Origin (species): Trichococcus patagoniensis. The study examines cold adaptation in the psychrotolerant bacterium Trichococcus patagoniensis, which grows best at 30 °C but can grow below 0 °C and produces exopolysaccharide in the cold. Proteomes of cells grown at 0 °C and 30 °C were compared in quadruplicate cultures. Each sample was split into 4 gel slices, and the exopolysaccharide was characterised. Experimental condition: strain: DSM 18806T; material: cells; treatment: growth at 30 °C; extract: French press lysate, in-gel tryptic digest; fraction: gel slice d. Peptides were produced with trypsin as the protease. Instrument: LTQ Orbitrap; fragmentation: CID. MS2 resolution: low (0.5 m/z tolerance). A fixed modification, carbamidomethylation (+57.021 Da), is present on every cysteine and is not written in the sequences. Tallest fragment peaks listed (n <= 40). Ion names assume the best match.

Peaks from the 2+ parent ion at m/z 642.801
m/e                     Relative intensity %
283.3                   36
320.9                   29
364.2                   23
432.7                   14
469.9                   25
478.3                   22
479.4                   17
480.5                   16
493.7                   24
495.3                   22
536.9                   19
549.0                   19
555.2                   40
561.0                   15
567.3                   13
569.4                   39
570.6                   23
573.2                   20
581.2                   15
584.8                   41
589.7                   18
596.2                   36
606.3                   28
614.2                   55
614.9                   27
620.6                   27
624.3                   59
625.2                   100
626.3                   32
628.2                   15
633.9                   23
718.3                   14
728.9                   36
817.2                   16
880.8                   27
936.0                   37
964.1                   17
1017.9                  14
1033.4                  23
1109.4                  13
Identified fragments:
y3 320.9
y5 555.2
y8 936.0
y11^2 614.2
b8 817.2
b9 964.1
b10-18 1033.4
precursor-18^2 633.9
Proposed peptide: GGSFYFASFSSK
Match probability: 99%
Also possible: none
PTMs: none | Molecular formula: C61H81N13O18 | Calculated monoisotopic mass: 1283.5823 Da | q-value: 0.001 | Protein: Glutamate synthase (NADH) large subunit (C8U37_10539, A0A2T5IMV9) | Location: 189-200 | Species: Trichococcus patagoniensis